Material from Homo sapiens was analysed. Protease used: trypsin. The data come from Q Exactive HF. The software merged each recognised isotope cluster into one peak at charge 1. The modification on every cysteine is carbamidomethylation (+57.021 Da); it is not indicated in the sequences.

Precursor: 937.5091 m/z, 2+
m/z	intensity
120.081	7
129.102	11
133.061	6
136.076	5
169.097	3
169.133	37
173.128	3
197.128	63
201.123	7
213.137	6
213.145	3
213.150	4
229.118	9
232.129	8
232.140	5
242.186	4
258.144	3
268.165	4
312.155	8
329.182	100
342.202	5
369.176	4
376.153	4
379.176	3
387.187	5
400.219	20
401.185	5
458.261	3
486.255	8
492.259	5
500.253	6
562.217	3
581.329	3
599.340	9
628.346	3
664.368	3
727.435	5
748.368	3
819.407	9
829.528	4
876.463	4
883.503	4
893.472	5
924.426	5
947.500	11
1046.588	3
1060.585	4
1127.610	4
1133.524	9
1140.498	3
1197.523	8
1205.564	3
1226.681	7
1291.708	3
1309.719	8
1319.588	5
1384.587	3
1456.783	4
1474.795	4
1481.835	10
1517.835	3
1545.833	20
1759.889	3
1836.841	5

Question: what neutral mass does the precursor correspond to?
1873.004 Da, found by subtracting 1.00728 from the m/z and multiplying the difference by 2.

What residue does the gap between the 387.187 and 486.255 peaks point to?
Subtraction gives 99.068, which matches the residue mass of valine (V) (99.068).

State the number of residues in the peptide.
Peptide length = 18 residues.

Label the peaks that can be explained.
133.061 -> y1 +N | 232.129 -> y2 +V | 329.182 -> y3 +P | 400.219 -> y4 +A | 229.118 -> b2 +VE | 387.187 -> b4 +TG | 486.255 -> b5 +V | 599.340 -> b6 +L | 727.435 -> b7 +K | 1127.610 -> b11 | 1226.681 -> b12 +V | 664.368 -> b13^2+ +T | 1474.795 -> b14 +F | 1545.833 -> b15 +A | 312.155 -> b3-18 | 369.176 -> b4-18 | 581.329 -> b6-18 | 1309.719 -> b13-18 | 1456.783 -> b14-18 | 1481.835 -> b15-64 | 201.123 -> a2 | 458.261 -> a5 | 1517.835 -> a15 | 169.097 -> int. AP | 169.133 -> int. PV-28 | 197.128 -> int. PV | 242.186 -> int. LK | 258.144 -> int. TGV | 268.165 -> int. APV | 401.185 -> int. PGM[Oxidation]V | 500.253 -> int. PGM[Oxidation]VV | 120.081 -> Imm-F

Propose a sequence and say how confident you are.
VETGVLKPGM[Oxidation]VVTFAPVN, good; or VETGVLKP[Oxidation]GMVVTFAPVN, speculative
The doubt is over which residue is modified.

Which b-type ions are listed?
b2, b4, b5, b6, b7, b11, b12, b13, b14 and b15.

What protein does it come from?
Elongation factor 1-alpha 1 (EEF1A1, P68104), residues 267 to 284 (shared; other genes: 1).